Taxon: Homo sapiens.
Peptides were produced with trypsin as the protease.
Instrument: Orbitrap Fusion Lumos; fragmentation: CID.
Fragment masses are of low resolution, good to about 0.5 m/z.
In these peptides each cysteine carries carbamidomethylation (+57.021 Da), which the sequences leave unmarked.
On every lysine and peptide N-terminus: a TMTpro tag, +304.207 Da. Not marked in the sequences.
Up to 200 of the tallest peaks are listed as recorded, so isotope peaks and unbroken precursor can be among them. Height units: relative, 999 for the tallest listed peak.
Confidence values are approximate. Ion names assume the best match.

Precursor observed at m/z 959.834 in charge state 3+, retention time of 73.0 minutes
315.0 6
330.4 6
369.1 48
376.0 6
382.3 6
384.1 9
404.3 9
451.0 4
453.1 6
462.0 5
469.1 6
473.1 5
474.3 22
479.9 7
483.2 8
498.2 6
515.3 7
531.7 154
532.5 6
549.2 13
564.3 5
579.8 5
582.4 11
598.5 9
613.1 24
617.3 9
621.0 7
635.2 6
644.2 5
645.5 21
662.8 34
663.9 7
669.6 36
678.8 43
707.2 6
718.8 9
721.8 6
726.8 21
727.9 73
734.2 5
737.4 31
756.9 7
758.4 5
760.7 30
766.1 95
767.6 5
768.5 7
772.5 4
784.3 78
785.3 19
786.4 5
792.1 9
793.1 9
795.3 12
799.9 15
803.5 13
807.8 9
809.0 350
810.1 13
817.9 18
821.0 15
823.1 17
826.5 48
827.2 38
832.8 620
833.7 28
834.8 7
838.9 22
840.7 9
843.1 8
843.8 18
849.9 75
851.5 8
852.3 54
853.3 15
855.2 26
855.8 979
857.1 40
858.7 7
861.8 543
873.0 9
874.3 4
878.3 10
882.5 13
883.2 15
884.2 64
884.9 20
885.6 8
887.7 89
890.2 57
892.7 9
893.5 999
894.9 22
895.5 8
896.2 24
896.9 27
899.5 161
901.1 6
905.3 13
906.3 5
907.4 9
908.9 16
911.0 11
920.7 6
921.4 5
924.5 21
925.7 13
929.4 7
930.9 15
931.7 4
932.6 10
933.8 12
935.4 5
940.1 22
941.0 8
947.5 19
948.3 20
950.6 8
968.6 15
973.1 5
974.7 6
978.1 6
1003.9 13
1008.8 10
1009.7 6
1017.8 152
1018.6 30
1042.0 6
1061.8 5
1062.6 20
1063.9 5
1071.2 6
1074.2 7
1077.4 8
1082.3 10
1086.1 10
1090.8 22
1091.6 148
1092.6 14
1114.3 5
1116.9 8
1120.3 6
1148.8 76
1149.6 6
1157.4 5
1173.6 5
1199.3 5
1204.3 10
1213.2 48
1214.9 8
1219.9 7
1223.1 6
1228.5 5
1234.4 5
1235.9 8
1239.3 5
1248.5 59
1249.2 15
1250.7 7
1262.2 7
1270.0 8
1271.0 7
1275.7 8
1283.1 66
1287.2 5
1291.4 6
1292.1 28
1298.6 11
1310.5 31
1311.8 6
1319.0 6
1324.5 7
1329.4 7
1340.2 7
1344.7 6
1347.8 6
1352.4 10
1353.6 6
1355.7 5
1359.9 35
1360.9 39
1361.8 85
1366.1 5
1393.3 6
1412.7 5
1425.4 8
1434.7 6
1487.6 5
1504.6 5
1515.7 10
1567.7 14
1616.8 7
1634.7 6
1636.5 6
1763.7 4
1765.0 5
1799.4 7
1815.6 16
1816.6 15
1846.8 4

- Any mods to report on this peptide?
  No, nothing to report.

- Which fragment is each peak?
  1310.5 (y12), 737.4 (b1 +K), 474.3 (b3++ +PL), 1062.6 (b4 +D), 531.7 (b4++), 940.1 (b11++), 1017.8 (b13++ +GV), 1091.6 (b14++ +F), 1148.8 (b15++ +N), 766.1 (b15+++), 1213.2 (b16++ +E), 809.0 (b16+++), 832.8 (b17+++ +A), 1292.1 (b18++ +S), 861.8 (b18+++), 924.5 (y8-H2O), 887.7 (b10-H2O++), 1283.1 (b18-H2O++), 855.8 (b18-H2O+++), 893.5 (b19-H2O+++), 899.5 (y16-H2O++ or b19+++), 925.7 (y8-H2O isotope)

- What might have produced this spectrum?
  KPLDYVQDHSSGVFNEASLY (very strong)

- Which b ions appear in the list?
  b1, b3, b4, b11, b13, b14, b15, b16, b17 and b18.

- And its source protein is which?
  Isoform 2 of Sorbin and SH3 domain-containing protein 2 (SORBS2, O94875-2), residues 306 to 325; it is shared, with other genes numbering 4.

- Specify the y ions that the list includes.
  y12.